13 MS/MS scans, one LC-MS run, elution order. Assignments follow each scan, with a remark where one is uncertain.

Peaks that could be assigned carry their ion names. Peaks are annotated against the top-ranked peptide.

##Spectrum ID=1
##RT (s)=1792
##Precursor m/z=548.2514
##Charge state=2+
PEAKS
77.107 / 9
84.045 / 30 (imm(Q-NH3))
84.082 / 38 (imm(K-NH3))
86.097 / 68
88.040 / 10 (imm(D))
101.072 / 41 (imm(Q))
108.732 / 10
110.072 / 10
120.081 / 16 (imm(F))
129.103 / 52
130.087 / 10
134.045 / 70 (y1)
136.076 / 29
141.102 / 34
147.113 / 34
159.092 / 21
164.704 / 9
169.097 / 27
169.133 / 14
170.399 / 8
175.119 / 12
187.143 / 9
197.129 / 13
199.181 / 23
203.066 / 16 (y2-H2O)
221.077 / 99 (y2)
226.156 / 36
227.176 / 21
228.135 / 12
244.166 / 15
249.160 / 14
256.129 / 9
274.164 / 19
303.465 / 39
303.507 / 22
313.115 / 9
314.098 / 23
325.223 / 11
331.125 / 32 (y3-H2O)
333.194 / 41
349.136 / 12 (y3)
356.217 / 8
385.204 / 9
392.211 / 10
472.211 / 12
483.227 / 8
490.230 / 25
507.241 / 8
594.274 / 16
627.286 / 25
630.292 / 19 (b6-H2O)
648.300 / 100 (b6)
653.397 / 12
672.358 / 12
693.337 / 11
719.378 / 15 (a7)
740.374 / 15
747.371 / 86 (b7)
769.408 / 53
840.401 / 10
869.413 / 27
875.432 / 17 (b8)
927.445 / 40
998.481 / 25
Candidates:
#1 KFDDAAVQSD: 0.75
#2 something else: 0.25

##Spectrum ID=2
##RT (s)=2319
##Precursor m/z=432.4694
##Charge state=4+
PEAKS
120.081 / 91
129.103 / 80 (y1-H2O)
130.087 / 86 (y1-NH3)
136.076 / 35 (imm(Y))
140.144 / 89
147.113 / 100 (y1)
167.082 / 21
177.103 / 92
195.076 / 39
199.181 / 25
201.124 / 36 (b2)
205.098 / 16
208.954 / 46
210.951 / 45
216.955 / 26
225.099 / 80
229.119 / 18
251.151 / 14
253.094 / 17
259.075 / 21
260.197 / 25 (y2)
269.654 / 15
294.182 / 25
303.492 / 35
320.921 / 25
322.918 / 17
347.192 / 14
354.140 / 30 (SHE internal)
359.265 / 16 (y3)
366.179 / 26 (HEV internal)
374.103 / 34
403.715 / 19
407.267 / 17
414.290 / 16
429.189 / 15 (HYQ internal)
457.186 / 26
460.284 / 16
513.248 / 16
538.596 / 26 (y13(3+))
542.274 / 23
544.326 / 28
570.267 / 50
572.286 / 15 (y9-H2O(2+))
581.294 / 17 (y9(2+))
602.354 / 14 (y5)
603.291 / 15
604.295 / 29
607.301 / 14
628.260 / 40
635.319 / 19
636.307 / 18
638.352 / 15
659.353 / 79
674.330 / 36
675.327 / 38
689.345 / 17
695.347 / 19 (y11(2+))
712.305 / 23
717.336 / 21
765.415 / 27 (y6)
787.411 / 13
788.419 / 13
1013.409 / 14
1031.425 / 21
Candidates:
#1 LSHEVGW[Oxidation]HYQDVIK: 0.70
#2 something else: 0.30

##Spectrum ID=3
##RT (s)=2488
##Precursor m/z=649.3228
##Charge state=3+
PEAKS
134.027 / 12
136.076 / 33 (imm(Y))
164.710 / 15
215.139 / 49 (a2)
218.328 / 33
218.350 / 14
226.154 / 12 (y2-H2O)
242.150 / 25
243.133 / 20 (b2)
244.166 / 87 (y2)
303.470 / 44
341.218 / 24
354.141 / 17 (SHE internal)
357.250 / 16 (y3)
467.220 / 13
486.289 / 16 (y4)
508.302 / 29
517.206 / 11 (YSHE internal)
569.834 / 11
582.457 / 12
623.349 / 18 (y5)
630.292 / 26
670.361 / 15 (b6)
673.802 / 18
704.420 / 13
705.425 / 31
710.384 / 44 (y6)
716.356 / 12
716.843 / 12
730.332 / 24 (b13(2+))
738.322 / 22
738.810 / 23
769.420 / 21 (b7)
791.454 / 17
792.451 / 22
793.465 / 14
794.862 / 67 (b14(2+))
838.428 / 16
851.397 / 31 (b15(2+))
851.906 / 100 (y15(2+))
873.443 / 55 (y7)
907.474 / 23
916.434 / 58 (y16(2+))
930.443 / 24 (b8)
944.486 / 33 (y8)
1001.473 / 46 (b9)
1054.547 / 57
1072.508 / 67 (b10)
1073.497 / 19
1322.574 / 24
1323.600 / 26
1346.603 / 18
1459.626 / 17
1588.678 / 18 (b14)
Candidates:
#1 IEGDRVVC[+58.0055]AAYSHELPK picked at isotope +1: 0.90

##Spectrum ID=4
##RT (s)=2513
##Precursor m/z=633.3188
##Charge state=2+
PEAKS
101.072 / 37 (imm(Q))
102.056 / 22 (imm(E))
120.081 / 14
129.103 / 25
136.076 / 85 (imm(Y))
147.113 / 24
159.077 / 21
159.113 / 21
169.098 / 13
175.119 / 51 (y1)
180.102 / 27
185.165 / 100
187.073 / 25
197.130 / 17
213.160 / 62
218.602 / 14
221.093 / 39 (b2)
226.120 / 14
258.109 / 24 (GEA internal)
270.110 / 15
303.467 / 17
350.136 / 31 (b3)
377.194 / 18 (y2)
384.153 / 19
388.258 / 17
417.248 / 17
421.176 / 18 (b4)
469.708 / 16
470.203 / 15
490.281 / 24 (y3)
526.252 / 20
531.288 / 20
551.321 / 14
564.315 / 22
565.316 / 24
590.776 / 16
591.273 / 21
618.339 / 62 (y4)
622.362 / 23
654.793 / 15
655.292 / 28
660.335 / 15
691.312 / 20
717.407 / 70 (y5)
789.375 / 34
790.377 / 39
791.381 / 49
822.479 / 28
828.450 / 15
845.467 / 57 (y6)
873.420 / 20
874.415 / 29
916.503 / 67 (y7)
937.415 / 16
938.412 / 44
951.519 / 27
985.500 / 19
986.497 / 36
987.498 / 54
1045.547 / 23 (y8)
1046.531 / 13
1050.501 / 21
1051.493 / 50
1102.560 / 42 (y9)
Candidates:
#1 YGEAQVQIW[Oxidation]R: 0.90
Calculated mass: 1264.6200 Da
Error: +2.4 ppm
Backbone bonds with an ion: 9 of 9

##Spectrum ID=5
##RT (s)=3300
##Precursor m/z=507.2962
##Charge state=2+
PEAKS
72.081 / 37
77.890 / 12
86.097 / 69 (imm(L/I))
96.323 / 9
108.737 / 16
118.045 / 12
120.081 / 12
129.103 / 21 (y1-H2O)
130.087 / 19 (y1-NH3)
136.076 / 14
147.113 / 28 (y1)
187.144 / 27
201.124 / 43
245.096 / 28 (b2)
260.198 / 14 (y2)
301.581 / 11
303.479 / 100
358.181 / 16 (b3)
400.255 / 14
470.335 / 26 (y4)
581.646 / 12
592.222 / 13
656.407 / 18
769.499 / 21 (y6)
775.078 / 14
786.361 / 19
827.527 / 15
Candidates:
#1 PM[Oxidation]IWPLLK: 0.95
Calculated mass: 1012.5780 Da
Error: -0.1 ppm
Backbone bonds with an ion: 5 of 7

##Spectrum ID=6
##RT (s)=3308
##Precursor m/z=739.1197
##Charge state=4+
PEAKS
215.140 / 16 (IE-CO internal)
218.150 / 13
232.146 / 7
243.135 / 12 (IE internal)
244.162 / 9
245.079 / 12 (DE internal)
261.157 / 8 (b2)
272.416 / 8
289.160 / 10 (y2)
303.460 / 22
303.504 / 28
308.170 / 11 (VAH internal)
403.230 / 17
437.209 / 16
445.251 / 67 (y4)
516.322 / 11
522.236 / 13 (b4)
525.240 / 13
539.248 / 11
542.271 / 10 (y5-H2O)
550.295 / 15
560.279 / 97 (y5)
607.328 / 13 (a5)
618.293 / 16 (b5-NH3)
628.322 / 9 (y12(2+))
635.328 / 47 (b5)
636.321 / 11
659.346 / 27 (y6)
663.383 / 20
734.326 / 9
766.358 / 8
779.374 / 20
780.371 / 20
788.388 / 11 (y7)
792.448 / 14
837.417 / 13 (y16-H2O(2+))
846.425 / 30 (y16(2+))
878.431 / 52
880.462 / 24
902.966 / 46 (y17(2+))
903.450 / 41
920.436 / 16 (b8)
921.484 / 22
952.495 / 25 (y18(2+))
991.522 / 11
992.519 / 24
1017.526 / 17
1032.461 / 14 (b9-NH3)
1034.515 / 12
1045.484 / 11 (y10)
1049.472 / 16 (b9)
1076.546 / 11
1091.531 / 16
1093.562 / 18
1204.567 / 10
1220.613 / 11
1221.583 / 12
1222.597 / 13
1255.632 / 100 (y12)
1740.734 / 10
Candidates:
#1 LFM[Oxidation]NIGNNEVIEVAHPIAADEVDGVNR picked at isotope +1: 0.99
Calculated mass: 2951.4447 Da
Backbone bonds with an ion: 14 of 26

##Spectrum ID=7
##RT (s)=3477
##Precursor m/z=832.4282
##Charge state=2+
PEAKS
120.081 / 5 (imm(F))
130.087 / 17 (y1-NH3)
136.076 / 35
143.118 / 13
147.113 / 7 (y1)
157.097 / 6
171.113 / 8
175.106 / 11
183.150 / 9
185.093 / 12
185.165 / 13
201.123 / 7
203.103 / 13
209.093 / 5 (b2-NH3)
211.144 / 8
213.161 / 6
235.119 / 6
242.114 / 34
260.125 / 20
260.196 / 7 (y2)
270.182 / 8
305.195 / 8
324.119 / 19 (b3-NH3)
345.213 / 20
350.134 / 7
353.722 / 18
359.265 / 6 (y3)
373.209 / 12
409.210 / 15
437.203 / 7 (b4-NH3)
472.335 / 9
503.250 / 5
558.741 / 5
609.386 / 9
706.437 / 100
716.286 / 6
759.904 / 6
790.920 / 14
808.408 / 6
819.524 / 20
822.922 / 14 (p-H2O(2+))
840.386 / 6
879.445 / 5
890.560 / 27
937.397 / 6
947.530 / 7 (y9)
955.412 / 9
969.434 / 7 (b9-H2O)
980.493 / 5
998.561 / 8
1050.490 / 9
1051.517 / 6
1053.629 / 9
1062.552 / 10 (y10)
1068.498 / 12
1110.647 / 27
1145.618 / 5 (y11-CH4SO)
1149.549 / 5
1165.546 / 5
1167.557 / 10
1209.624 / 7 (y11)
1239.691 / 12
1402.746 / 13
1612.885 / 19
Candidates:
#1 QPDLFDAEAM[Oxidation]AVVLK picked at isotope +1: 0.90
Calculated mass: 1661.8335 Da
Backbone bonds with an ion: 6 of 14

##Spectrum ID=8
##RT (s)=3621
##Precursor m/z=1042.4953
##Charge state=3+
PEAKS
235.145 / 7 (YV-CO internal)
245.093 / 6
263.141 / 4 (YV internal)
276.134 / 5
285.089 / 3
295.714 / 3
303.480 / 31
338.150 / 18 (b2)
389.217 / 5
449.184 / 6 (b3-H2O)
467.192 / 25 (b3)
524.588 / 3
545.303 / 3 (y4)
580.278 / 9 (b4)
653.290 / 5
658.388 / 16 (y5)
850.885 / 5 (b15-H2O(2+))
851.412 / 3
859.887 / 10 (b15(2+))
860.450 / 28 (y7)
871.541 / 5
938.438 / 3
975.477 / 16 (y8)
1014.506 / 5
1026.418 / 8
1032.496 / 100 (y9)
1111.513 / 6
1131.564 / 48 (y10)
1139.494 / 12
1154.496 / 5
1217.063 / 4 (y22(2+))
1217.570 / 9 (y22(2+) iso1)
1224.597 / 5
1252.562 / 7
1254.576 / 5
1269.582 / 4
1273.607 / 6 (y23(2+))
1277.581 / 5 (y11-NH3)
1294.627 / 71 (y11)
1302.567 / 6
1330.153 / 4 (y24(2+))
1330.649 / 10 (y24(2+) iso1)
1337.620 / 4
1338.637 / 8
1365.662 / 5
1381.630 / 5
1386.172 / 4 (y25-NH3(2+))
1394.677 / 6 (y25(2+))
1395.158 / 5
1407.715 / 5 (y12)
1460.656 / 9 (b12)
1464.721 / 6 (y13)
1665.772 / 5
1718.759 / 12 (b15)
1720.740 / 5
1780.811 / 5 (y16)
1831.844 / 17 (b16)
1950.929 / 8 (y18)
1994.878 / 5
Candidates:
#1 FW[Trp->Kynurenin]EIISEEHGIDSNGIYVGDSDLQLER: 0.90
Calculated mass: 3124.4625 Da
Error: +0.5 ppm
Backbone bonds with an ion: 16 of 26

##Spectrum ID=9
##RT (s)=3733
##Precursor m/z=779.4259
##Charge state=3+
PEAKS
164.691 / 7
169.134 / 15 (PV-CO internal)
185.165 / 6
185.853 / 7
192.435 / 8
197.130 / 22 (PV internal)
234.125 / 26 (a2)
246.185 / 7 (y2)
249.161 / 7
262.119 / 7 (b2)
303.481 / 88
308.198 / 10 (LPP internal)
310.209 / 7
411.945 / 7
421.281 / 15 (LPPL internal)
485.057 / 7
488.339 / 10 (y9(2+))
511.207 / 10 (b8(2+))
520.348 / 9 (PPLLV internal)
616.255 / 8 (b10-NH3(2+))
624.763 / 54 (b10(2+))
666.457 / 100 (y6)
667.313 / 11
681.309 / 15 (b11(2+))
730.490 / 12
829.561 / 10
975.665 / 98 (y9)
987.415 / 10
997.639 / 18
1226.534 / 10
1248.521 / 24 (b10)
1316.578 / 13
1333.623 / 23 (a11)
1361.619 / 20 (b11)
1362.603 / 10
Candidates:
#1 NFEEVHQDLNIPVLPPLLVK with a sodium ion in place of a proton (+21.982 Da); the site is not settled: 0.40
#2 something else: 0.60

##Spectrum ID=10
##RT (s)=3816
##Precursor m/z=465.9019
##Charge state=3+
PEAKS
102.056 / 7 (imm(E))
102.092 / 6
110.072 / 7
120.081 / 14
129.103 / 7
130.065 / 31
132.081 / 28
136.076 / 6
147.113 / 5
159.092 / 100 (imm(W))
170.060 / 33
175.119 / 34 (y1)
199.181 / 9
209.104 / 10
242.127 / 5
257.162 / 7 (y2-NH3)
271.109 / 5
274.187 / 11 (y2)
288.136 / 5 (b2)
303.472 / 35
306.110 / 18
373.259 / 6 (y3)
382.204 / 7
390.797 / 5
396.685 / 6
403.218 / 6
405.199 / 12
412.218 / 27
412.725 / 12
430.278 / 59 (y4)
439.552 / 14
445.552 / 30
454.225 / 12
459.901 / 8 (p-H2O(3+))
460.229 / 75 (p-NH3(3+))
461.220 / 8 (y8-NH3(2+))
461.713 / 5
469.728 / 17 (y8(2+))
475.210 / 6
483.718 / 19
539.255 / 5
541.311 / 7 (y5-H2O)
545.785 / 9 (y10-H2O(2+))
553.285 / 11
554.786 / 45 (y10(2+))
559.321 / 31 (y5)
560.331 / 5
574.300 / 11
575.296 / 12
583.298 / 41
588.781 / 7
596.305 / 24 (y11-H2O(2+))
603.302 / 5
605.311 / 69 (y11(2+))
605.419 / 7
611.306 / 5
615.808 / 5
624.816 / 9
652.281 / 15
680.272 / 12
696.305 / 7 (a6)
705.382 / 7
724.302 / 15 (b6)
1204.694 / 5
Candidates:
#1 WTGLDLIEGVVR + a calcium ion in place of two protons (+37.947 Da) (site open): 0.90

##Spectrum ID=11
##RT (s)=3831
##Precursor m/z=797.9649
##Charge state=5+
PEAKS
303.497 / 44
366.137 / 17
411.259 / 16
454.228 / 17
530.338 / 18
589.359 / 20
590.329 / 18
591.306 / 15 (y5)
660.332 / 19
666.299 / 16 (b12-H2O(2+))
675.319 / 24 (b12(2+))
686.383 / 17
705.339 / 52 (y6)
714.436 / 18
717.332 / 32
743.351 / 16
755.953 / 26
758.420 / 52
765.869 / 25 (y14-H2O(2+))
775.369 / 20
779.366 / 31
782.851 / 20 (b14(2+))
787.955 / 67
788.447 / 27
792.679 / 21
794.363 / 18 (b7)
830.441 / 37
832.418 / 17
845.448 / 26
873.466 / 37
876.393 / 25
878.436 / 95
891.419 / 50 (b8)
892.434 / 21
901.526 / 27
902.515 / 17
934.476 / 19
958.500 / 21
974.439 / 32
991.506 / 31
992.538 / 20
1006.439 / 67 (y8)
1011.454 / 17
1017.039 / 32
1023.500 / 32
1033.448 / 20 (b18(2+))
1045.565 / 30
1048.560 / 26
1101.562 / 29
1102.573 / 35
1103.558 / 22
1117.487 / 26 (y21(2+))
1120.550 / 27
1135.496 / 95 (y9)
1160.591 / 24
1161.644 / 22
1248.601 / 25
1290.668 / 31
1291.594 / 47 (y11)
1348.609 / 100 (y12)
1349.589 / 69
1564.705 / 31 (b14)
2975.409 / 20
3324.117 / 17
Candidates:
#1 IEEAVDHPVEETTNWADEVAAETVGGVEDWNEDTVK picked at isotope +2: 0.90
Calculated mass: 3982.7868 Da
Backbone bonds with an ion: 12 of 35

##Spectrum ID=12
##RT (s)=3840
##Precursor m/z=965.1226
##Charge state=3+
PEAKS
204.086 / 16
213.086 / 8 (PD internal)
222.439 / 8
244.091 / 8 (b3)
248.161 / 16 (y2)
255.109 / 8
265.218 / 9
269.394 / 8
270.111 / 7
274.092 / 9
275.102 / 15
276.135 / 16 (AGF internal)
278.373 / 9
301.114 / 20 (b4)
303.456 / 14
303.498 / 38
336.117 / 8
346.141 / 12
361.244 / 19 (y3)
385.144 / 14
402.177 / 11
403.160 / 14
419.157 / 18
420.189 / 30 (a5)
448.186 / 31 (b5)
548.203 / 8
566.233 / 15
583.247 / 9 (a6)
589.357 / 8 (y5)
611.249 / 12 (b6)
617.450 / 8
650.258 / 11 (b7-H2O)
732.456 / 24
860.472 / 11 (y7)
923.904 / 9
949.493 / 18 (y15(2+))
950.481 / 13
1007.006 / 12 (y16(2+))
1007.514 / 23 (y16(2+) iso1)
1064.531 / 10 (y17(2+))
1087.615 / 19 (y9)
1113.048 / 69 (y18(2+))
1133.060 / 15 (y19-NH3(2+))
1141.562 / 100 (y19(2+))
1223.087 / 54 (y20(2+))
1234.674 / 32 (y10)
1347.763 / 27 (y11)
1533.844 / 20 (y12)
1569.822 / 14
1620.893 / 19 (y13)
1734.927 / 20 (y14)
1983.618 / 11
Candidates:
#1 GDAGFYGPDDYNSWIFNLRDEVLTK picked at isotope +1: 0.99
Calculated mass: 2891.3402 Da
Backbone bonds with an ion: 18 of 24

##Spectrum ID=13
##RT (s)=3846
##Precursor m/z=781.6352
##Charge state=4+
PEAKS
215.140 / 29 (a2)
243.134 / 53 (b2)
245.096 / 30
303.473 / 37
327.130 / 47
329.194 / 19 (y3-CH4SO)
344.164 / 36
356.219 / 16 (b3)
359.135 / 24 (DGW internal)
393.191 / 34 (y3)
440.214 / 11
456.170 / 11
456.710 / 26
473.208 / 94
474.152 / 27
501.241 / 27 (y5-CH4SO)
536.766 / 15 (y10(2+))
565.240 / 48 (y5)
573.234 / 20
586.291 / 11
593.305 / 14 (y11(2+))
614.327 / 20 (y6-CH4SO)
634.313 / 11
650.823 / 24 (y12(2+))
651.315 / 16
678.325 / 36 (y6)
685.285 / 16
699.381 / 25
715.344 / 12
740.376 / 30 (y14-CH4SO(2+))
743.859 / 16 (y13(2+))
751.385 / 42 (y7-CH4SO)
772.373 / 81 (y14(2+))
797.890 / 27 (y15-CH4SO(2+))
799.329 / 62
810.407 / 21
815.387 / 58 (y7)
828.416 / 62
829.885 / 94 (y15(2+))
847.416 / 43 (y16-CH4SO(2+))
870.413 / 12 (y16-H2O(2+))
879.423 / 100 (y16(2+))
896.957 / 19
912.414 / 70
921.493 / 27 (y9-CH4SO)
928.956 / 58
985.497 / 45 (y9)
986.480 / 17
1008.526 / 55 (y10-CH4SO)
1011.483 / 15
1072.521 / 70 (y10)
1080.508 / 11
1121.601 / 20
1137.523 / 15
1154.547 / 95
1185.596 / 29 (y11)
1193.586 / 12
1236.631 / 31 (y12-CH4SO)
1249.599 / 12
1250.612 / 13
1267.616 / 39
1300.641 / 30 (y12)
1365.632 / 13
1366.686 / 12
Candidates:
#1 ELLPMVEPDN[Deamidated]IIVDGWDISGLHLGDAM[Oxidation]R picked at isotope +1: 0.85
#2 something else: 0.15
Calculated mass: 3121.5100 Da
Backbone bonds with an ion: 14 of 27

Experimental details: The sample was taken from Drosophila melanogaster. Cells were separated with a subcellular protein fractionation kit with an adapted MNase step, then digested by iST with SP3. Peptides were run on nanoLC C18 with a 50-min gradient and DDA on a Q Exactive HF or Orbitrap Exploris 480. Sample details: material: cultured cells; medium: Schneider's Drosophila medium; time: 48 h. The proteins underwent trypsin digestion. Peptides were fragmented with HCD and the spectra were recorded on Q Exactive HF.